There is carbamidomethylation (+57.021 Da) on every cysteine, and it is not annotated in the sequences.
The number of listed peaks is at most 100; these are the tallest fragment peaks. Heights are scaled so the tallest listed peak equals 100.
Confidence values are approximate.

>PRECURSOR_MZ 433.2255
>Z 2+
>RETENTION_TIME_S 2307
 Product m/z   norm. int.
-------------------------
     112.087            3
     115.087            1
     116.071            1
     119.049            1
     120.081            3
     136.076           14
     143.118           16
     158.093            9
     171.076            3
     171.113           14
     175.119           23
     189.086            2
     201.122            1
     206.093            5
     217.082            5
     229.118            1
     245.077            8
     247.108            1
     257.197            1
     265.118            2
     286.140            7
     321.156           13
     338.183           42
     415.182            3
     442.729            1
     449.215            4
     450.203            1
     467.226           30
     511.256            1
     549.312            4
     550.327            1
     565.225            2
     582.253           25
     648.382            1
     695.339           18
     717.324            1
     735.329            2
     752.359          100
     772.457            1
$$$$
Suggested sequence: IGLDEYR
Estimated probability: 0.99
Modified residues: none
Calculated mass: 864.4341 Da
Intensity explained: 91%
Bonds covered: 6 of 6
Protein: Uncharacterized protein (HMPREF9195_00406, A0AA87NSL6)
Precursor neutral mass: 864.436 Da
Fragment ions: Imm-R-NH3 = 112.087, Imm-Y = 136.076, a2 = 143.118, y1-NH3 = 158.093, b2 = 171.113, y1 = 175.119, int(LD-CO) = 201.122, int(DE-CO) = 217.082, int(LD) = 229.118, int(DE) = 245.077, int(GLD) = 286.140, y2-NH3 = 321.156, y2 = 338.183, int(GLDE) = 415.182, y3-H2O = 449.215, y3-NH3 = 450.203, y3 = 467.226, y4-NH3 = 565.225, y4 = 582.253, y5 = 695.339, y6-NH3 = 735.329, y6 = 752.359

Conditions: Sample conditions: material: cell pellet. Digested with trypsin. Mass spectrometer: Q Exactive.